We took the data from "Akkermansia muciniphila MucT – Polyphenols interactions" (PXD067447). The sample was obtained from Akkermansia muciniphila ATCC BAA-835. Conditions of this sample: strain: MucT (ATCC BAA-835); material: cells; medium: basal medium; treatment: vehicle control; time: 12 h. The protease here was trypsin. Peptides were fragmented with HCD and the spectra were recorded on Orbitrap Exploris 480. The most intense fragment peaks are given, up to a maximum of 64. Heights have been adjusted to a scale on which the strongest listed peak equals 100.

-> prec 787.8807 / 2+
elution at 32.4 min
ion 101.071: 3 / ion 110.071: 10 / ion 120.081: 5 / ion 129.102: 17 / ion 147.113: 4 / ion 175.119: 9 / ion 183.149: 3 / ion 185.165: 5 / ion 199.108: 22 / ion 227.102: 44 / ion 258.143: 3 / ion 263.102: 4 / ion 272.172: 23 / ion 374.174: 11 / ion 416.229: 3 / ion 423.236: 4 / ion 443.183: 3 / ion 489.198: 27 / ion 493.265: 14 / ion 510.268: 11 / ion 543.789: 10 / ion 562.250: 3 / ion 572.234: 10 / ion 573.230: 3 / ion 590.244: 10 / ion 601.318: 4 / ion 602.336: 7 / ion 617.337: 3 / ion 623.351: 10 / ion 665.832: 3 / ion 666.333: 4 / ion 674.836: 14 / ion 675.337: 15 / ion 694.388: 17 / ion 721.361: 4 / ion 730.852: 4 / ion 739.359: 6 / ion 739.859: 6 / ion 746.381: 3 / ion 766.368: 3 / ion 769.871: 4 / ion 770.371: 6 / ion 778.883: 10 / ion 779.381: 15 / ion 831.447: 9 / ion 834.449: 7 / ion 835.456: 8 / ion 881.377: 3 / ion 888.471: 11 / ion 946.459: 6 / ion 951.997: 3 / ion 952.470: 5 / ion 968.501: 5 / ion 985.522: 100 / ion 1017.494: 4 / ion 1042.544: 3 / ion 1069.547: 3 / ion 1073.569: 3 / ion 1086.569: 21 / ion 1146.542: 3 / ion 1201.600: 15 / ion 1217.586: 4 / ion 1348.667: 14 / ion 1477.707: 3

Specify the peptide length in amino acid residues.
14 residues.

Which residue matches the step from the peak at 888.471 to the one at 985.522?
The spacing comes out at 97.051. That corresponds to proline (P), residue mass 97.053.

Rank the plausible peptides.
{"PEFDTPGHALSFTR": "high"}

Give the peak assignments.
immonium H: 110.071
immonium F: 120.081
y1: 175.119
a2: 199.108
b2: 227.102
FD internal: 263.102
b3: 374.174
y7 2+: 416.229
y3: 423.236
b4: 489.198
y9 2+: 493.265
y4: 510.268
y10 2+: 543.789
a5: 562.250
b5-H2O: 572.234
b5: 590.244
y5: 623.351
y12-H2O 2+: 665.832
y12-H2O 2+ M+1: 666.333
y12 2+: 674.836
y12 2+ M+1: 675.337
y6: 694.388
y13-NH3 2+: 730.852
y13 2+: 739.359
y13 2+ M+1: 739.859
precursor-H2O 2+: 778.883
precursor-H2O 2+ M+1: 779.381
y7: 831.447
b8: 881.377
y8: 888.471
y9-NH3: 968.501
y9: 985.522
y10-NH3: 1069.547
y10: 1086.569
y11: 1201.600
y12: 1348.667
y13: 1477.707

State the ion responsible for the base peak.
m/z 985.522 represents y9, namely the last 9 residues (PGHALSFTR), charge 1+.